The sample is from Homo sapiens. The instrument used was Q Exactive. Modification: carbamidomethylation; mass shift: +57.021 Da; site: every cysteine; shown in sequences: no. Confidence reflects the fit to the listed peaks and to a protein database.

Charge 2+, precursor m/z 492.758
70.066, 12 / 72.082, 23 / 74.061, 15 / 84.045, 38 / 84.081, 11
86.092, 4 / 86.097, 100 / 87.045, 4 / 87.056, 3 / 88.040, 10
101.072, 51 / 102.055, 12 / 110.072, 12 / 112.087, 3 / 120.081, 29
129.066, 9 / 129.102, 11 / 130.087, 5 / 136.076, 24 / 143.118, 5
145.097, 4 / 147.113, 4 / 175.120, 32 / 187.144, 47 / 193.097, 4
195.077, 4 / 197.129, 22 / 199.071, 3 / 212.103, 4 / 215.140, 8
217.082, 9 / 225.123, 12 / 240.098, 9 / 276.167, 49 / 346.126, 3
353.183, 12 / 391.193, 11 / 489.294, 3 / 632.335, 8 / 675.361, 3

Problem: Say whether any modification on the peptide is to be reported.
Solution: Yes, the peptide has cyclisation to pyroglutamate on the N-terminus.

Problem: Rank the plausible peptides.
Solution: (pyro)-QLQQLDTR
Confidence: very high

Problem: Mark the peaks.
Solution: 175.120 y1+; 276.167 y2+; 391.193 y3+; 632.335 y5+; 225.123 b2+; 353.183 b3+; 84.045 a1+; 197.129 a2+; 199.071 internal DT-H2O; 217.082 internal DT; 74.061 immonium T; 86.097 immonium L/I; 88.040 immonium D; 101.072 immonium Q; 112.087 immonium R-NH3

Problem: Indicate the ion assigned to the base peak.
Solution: Peak at m/z 86.097, assigned immonium L/I: the immonium ion of leucine or isoleucine.

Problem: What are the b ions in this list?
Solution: b2 and b3.

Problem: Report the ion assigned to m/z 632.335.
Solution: What appears at m/z 632.335 is y5+, namely the last 5 residues (QLDTR), charge 1+.